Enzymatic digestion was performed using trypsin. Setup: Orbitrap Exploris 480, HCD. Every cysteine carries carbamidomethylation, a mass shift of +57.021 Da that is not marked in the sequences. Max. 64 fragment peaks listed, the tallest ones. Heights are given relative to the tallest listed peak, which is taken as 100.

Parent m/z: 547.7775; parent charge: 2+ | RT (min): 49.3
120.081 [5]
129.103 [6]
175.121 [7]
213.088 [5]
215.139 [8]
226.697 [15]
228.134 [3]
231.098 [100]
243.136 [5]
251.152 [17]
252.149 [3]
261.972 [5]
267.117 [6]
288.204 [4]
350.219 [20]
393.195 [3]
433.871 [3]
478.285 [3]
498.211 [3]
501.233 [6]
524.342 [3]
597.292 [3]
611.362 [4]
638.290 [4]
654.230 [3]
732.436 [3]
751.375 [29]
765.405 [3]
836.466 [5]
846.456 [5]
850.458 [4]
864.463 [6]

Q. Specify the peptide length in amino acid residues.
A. Length: 10 residues.

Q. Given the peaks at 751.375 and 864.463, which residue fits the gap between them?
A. Subtraction gives 113.088, which matches the residue mass of leucine or isoleucine (L/I) (113.084).

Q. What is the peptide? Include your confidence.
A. IHVQGTDLPD
Confidence in the match: near certain

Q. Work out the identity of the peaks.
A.
| m/z | ion |
|---|---|
| 231.10 | y(2) |
| 251.15 | b(2) |
| 350.22 | b(3) |
| 478.29 | b(4) |
| 751.38 | b(7) |
| 864.46 | b(8) |
| 213.09 | y(2)-H2O |
| 846.46 | b(8)-H2O |
| 836.47 | a(8) |
| 228.13 | int(VQ) |